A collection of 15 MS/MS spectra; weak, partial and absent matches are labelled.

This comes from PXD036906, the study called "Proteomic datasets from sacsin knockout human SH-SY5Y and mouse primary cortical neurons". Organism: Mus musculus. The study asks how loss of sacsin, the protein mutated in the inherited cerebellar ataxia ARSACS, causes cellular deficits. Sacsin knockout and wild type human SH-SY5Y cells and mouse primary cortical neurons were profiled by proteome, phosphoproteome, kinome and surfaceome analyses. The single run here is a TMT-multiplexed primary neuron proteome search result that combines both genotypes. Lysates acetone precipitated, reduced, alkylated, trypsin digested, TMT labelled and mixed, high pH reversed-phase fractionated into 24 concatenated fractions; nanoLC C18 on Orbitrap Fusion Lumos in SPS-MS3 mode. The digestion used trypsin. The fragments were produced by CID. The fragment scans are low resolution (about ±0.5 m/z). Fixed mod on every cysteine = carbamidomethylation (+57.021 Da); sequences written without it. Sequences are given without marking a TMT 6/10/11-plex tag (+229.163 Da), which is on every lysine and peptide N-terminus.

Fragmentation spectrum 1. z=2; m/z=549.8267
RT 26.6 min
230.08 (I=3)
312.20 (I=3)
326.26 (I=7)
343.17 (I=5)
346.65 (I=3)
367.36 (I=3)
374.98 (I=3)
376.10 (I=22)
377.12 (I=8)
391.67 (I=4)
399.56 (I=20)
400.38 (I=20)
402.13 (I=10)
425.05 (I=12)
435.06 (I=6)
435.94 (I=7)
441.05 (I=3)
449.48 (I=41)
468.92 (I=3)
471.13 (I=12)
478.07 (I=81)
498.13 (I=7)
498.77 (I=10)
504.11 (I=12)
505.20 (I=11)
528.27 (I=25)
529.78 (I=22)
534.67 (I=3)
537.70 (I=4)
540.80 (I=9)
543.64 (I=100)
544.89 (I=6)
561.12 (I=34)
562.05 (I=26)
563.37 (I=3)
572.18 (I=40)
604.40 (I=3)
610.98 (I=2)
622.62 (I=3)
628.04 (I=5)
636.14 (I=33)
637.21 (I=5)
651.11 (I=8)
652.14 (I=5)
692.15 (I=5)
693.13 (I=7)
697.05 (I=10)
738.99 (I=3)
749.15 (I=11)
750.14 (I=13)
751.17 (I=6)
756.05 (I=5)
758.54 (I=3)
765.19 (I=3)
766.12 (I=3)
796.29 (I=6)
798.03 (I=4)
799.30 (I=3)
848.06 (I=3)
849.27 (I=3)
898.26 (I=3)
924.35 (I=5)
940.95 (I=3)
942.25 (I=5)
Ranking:
1. LQPEVQR (confidence 0.50)
Matched peaks: 343.17 = b1 | 402.13 = y3 | 471.13 = b2 | 540.80 = precursor-H2O²⁺ | 697.05 = b4 | 796.29 = b5 | 924.35 = b6

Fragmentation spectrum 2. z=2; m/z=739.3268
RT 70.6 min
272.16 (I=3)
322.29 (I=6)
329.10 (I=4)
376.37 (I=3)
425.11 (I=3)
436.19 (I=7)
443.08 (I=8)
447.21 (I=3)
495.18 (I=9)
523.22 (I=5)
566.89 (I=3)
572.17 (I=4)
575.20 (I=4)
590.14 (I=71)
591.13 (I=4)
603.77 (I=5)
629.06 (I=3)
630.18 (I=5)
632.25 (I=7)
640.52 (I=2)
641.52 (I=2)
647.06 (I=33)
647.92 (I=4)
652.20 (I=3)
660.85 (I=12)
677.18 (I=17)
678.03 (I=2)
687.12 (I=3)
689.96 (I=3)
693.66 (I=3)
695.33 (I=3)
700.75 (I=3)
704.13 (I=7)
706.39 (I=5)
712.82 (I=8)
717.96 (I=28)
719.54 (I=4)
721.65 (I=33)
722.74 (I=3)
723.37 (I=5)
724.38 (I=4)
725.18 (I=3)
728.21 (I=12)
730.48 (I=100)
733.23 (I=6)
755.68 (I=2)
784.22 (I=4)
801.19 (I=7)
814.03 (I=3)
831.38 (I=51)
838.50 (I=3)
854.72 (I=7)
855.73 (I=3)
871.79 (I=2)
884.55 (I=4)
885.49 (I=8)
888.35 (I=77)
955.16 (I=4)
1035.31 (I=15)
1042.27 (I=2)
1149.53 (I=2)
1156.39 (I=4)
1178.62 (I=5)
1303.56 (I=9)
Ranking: no reliable match

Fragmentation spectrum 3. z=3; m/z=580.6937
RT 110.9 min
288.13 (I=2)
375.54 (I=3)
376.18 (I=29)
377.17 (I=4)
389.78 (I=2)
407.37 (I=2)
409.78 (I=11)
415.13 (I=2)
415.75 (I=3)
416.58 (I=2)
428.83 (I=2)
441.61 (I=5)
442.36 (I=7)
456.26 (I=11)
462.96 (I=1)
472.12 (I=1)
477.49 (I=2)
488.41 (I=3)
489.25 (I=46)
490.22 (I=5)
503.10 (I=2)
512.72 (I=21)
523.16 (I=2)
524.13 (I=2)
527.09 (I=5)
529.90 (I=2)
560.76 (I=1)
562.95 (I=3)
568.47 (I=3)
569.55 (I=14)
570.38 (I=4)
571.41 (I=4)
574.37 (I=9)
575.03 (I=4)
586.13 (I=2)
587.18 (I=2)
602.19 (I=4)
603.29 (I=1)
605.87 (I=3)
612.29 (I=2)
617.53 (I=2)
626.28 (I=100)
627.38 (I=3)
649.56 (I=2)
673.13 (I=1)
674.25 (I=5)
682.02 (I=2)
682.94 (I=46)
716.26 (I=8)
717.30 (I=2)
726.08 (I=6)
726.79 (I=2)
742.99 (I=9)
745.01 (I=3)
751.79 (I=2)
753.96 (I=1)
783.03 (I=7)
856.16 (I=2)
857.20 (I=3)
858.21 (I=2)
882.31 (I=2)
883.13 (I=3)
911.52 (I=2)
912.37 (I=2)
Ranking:
1. ELPENVINILK (confidence 0.80)
Matched peaks: 376.18 = y1 | 377.17 = y1 iso1 | 456.26 = b6²⁺ | 489.25 = y2 | 490.22 = y2 iso1 | 512.72 = b7²⁺ | 569.55 = b8²⁺ or b3 | 626.28 = b9²⁺ | 682.94 = b10²⁺ | 716.26 = y4 | 717.30 = y4 iso1

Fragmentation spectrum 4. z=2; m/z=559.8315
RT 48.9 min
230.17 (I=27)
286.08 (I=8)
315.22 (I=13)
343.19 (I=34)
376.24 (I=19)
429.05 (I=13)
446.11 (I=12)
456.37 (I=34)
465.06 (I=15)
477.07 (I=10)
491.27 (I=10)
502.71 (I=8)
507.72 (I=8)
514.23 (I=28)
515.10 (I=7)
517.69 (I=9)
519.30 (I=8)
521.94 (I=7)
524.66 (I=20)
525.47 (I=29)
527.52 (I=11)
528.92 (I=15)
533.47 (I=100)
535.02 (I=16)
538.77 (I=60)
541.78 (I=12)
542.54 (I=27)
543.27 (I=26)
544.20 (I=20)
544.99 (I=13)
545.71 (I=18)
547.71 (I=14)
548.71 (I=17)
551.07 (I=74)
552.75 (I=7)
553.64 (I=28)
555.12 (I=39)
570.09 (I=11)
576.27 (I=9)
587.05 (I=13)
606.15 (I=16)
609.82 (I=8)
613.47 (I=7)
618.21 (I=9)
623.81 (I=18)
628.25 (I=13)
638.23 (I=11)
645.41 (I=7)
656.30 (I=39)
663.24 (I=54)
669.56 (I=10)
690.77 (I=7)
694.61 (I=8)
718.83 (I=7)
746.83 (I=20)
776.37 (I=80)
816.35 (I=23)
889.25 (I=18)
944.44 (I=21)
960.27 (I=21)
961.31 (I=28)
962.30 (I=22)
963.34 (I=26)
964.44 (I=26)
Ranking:
1. LISLCQR (confidence 0.90)
Matched peaks: 286.08 = y2-NH3 | 315.22 = a1 | 343.19 = b1 | 446.11 = y3-NH3 | 456.37 = b2 | 543.27 = b3 | 551.07 = precursor-H2O²⁺ | 576.27 = y4 | 656.30 = b4 | 663.24 = y5 | 776.37 = y6 | 816.35 = b5 | 944.44 = b6

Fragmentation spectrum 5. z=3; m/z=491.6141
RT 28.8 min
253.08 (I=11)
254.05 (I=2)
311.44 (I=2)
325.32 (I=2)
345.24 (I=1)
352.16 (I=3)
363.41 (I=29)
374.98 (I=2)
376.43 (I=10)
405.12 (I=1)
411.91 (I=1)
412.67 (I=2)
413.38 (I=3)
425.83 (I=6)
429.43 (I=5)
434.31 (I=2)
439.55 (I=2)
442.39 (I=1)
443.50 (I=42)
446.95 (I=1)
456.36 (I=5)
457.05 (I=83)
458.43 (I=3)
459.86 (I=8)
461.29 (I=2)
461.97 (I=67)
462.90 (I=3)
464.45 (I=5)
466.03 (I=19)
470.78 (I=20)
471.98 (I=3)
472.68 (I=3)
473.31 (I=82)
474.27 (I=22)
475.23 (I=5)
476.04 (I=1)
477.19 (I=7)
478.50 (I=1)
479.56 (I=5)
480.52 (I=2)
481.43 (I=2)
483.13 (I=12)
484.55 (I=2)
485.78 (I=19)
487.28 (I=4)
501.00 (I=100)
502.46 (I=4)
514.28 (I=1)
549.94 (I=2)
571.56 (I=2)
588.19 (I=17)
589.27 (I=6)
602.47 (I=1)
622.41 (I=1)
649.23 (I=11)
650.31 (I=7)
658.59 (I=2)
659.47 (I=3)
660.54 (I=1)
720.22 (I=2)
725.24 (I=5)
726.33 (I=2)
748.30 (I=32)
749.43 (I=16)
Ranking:
1. GNTFVHDPK (confidence 0.70)
Matched peaks: 363.41 = y4²⁺ | 412.67 = y5²⁺ | 443.50 = b6²⁺ | 473.31 = y2 | 485.78 = precursor-H2O³⁺ | 501.00 = b7²⁺ | 588.19 = y3 | 589.27 = y3 iso1 | 649.23 = b4 | 725.24 = y4 | 726.33 = y4 iso1 | 748.30 = b5 | 749.43 = b5 iso1

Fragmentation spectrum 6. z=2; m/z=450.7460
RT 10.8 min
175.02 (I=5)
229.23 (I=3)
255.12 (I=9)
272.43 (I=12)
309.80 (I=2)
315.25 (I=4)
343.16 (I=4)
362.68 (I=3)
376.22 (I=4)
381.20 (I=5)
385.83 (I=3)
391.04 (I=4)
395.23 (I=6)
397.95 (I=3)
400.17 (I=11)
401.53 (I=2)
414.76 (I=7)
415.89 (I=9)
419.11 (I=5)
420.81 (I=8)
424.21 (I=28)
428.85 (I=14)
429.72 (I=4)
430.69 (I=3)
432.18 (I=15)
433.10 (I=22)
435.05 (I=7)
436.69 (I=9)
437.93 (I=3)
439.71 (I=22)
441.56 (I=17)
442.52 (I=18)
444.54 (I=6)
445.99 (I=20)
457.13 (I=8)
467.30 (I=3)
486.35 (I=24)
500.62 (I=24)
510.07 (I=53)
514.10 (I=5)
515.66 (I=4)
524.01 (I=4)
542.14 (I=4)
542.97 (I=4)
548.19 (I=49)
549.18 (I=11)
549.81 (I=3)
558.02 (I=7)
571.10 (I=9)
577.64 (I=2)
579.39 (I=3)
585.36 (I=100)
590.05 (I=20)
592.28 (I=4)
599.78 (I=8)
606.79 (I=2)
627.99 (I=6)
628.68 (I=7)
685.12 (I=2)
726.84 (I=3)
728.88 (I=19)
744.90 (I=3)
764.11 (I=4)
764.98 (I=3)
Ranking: unassigned

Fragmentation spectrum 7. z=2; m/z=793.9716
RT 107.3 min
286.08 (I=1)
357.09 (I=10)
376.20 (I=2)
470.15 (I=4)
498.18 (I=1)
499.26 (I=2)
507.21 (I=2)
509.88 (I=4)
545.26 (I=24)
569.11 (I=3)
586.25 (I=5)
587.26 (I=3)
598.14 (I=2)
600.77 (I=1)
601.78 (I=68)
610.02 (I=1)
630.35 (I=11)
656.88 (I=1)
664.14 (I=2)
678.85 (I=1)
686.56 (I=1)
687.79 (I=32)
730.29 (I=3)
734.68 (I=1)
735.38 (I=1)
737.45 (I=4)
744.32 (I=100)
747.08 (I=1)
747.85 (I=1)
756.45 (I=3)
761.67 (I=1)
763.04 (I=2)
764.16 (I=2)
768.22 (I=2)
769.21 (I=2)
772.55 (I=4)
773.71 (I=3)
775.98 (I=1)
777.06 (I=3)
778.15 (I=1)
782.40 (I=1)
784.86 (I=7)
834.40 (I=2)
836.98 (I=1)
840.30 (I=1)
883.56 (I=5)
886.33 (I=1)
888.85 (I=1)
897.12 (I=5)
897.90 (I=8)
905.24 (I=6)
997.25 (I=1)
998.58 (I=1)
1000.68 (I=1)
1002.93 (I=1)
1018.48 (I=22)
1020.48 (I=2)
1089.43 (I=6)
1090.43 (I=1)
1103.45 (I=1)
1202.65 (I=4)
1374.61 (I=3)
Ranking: no peptide assigned

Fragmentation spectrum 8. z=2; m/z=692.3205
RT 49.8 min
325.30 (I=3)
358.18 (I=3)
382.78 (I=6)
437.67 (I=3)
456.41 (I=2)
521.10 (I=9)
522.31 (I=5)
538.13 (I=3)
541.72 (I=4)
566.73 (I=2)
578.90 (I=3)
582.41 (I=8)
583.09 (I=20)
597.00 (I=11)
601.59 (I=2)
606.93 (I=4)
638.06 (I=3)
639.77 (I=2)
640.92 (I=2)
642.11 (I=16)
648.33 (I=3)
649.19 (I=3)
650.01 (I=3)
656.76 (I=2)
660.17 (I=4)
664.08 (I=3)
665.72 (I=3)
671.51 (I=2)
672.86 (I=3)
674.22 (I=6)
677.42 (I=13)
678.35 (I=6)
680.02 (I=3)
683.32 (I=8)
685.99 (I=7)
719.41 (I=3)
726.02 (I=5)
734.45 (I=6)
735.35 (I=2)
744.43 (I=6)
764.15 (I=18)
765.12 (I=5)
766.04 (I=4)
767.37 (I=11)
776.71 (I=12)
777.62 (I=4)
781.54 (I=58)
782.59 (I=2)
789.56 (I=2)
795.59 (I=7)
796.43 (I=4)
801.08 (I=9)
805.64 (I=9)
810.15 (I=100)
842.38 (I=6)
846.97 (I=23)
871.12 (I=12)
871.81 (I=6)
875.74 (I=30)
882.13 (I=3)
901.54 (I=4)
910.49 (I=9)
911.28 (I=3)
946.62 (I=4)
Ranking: no reliable match

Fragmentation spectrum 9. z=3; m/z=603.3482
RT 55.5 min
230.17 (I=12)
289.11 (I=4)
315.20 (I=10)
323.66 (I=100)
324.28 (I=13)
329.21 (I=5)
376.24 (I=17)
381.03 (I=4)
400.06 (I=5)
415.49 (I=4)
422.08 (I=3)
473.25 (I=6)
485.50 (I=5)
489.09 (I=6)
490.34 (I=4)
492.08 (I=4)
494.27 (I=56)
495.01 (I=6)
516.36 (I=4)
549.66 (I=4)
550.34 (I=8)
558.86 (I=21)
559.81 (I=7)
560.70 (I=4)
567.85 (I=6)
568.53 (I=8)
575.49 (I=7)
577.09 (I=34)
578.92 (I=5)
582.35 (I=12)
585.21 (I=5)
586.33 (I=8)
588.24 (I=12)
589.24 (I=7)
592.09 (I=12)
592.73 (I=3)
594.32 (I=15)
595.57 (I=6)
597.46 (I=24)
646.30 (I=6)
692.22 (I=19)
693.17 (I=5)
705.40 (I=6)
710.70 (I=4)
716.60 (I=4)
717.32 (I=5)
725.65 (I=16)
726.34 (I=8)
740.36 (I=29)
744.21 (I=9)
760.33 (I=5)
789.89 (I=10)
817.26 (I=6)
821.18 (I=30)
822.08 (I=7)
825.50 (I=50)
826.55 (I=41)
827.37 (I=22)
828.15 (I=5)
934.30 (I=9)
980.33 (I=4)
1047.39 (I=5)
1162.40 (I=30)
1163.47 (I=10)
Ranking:
1. VAYEELLDNRK (confidence 0.85)
Matched peaks: 323.66 = y3²⁺ | 329.21 = b1 | 376.24 = y1 | 381.03 = y4²⁺ | 400.06 = b2 | 494.27 = y6²⁺ | 549.66 = y7-H2O²⁺ | 558.86 = y7²⁺ | 597.46 = precursor-H2O³⁺ | 646.30 = y3 | 692.22 = b4 | 693.17 = b4 iso1 | 740.36 = y10²⁺ | 744.21 = y4-NH3 | 821.18 = b5 | 822.08 = b5 iso1 | 934.30 = b6 | 1047.39 = b7 | 1162.40 = b8 | 1163.47 = b8 iso1

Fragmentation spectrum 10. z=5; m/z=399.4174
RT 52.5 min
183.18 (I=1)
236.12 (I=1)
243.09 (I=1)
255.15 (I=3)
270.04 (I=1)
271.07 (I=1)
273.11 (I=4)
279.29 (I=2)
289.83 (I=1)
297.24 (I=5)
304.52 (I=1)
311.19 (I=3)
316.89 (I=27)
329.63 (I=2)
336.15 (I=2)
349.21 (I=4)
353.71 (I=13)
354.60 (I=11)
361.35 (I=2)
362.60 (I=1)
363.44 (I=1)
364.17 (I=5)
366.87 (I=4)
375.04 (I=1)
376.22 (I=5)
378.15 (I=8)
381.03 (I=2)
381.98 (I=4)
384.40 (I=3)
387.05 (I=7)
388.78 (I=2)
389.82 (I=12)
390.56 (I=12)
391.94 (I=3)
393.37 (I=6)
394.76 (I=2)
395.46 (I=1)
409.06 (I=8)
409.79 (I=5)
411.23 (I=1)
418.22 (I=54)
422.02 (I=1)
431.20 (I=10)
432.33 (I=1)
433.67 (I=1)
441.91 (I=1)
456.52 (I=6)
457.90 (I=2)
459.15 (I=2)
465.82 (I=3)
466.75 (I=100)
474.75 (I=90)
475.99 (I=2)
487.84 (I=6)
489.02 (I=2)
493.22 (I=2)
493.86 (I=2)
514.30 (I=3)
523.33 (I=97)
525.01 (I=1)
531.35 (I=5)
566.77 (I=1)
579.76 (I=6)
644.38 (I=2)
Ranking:
1. RNMTEALLELHGHSR (confidence 0.90)
Matched peaks: 353.71 = y6²⁺ | 418.22 = y7²⁺ | 431.20 = b5²⁺ | 466.75 = b6²⁺ | 474.75 = y8²⁺ | 523.33 = b7²⁺ | 644.38 = b9²⁺

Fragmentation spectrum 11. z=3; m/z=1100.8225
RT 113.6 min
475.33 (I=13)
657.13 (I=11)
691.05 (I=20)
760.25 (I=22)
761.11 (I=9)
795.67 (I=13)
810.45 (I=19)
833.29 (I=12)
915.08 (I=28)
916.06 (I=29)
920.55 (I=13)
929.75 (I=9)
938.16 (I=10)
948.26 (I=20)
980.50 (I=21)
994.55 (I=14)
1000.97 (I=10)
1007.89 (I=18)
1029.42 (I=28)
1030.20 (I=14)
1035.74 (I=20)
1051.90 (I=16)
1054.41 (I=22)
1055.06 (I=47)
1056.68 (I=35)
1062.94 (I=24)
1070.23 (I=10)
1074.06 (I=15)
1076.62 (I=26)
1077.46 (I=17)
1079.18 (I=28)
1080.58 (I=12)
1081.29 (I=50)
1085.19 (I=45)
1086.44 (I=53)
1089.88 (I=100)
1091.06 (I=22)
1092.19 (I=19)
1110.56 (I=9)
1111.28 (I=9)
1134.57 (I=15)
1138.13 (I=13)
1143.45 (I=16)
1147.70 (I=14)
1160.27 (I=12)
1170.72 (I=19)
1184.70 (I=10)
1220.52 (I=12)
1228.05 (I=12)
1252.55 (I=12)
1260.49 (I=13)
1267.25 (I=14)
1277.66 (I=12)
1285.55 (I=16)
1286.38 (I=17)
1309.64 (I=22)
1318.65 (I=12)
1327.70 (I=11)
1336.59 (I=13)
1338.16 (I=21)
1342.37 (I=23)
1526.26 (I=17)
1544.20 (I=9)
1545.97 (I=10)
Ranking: no confident match

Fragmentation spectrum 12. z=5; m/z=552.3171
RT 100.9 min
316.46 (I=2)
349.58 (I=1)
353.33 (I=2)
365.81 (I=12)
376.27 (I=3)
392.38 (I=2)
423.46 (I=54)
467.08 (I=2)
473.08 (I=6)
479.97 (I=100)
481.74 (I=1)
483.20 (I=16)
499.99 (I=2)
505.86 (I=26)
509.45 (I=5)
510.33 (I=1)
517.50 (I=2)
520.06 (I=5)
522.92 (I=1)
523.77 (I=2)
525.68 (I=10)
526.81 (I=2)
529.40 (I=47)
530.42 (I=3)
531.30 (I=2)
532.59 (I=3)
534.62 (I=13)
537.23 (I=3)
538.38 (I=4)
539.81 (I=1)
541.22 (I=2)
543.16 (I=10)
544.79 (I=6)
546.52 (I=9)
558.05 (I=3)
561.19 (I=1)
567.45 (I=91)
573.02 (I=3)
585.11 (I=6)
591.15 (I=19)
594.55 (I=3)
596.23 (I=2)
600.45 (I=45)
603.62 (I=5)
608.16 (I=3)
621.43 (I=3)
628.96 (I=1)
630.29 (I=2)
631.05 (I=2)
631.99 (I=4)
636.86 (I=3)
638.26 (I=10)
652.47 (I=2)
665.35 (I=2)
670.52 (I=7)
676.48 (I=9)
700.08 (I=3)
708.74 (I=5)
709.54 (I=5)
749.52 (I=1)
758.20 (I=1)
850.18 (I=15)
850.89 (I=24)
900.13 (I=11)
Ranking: none found

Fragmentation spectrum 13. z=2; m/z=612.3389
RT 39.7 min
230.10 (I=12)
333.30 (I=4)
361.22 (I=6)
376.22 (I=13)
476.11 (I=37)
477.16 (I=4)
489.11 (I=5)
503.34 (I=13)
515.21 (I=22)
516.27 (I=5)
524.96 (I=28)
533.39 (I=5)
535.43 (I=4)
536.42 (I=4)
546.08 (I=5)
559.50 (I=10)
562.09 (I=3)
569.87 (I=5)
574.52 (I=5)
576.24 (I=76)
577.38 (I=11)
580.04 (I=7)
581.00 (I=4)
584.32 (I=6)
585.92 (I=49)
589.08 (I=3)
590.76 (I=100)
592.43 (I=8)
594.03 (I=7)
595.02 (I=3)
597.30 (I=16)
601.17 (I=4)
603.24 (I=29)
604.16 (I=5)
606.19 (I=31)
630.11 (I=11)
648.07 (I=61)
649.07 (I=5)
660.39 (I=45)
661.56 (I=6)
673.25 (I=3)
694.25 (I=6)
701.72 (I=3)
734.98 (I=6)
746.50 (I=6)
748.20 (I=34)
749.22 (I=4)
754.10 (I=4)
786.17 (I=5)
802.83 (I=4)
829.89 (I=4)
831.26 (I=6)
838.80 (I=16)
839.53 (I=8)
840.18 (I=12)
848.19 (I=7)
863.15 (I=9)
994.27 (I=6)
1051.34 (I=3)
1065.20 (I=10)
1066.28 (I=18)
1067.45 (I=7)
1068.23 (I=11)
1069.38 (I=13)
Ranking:
1. MDGDVTK (confidence 0.60)
Matched peaks: 361.22 = b1 | 376.22 = y1 | 476.11 = b2 | 515.21 = b3-H2O | 516.27 = b3-H2O iso1 | 576.24 = y3 | 577.38 = y3 iso1 | 603.24 = precursor-H2O²⁺ | 630.11 = b4-H2O | 648.07 = b4 | 649.07 = b4 iso1 | 673.25 = y4-H2O | 748.20 = y5 | 749.22 = y5 iso1 | 848.19 = b6 | 863.15 = y6

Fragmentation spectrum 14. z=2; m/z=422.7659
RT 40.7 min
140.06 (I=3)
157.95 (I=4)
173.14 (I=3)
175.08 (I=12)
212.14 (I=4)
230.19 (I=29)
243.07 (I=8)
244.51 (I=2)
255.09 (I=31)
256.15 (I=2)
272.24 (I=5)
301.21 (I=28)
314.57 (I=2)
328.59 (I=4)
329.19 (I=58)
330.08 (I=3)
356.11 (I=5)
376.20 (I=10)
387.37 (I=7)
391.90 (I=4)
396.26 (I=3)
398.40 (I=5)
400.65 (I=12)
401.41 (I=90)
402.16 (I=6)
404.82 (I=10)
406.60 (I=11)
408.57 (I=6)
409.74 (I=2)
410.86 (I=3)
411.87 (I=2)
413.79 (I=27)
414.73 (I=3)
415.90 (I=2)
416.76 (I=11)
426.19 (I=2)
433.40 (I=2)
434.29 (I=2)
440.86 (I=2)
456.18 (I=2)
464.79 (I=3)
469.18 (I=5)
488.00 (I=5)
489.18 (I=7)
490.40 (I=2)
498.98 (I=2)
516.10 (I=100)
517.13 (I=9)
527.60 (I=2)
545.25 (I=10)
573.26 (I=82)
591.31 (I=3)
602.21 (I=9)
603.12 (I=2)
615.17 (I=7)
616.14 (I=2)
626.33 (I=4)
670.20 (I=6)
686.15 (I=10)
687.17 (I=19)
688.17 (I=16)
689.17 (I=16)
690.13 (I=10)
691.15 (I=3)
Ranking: no confident match

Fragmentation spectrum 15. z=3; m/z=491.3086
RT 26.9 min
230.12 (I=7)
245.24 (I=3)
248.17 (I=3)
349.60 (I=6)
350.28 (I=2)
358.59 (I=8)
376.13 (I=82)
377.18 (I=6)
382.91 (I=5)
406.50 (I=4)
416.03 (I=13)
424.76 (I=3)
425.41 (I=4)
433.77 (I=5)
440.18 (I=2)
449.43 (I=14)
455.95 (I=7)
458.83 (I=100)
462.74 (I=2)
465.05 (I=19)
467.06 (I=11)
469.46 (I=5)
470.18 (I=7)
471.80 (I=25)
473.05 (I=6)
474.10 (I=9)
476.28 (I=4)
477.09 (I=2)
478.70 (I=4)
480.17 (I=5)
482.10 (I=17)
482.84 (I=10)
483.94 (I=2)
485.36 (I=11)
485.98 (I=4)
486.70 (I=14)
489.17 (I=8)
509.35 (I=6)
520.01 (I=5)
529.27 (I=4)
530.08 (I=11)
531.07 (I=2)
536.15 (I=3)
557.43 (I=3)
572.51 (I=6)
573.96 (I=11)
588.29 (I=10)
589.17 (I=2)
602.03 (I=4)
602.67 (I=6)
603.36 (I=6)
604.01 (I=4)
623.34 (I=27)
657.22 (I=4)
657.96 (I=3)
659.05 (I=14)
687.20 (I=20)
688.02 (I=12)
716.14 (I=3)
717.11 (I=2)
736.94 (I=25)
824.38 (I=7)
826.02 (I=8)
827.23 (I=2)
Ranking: not identified